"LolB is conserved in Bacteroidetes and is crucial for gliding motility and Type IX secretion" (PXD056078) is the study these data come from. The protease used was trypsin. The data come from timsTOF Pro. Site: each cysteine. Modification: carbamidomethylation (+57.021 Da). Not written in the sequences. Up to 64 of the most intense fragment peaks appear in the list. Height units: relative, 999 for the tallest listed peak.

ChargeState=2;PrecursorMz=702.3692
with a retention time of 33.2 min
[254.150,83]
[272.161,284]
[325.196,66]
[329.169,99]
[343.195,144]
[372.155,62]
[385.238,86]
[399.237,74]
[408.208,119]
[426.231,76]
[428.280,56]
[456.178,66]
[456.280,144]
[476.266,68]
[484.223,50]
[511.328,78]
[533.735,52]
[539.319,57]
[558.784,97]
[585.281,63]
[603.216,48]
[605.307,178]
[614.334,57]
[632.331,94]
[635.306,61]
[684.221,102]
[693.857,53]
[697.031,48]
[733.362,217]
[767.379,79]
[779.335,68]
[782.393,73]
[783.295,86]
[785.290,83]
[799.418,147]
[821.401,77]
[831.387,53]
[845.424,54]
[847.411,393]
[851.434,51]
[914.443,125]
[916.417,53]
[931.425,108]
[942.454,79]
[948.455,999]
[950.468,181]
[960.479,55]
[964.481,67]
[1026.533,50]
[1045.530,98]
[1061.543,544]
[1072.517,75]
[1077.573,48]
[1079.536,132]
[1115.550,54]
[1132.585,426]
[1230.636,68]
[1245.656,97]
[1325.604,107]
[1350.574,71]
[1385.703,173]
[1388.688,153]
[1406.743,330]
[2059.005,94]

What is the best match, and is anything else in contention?
- ASIALTNQEGMLR | high, 99%

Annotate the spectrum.
m/z 476.266: y4
m/z 605.307: y5
m/z 733.362: y6
m/z 847.411: y7
m/z 948.455: y8
m/z 1061.543: y9
m/z 1132.585: y10
m/z 1245.656: y11
m/z 272.161: b3
m/z 343.195: b4
m/z 456.280: b5
m/z 799.418: b8
m/z 931.425: y8-NH3
m/z 1115.550: y10-NH3
m/z 614.334: y11-H2O++
m/z 254.150: b3-H2O
m/z 539.319: b6-H2O
m/z 782.393: b8-NH3
m/z 693.857: prec-NH3++

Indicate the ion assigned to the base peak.
m/z 948.455 is y8: the last 8 residues (TNQEGMLR), charge 1+.

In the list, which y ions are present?
y4, y5, y6, y7, y8, y9, y10 and y11.

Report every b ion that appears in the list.
b3, b4, b5 and b8.

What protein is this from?
TonB-linked outer membrane protein, SusC/RagA family (SAMN05444388_102376, A0A1M5J463), residues 356 to 368 (not unique: other genes encoding it, 1).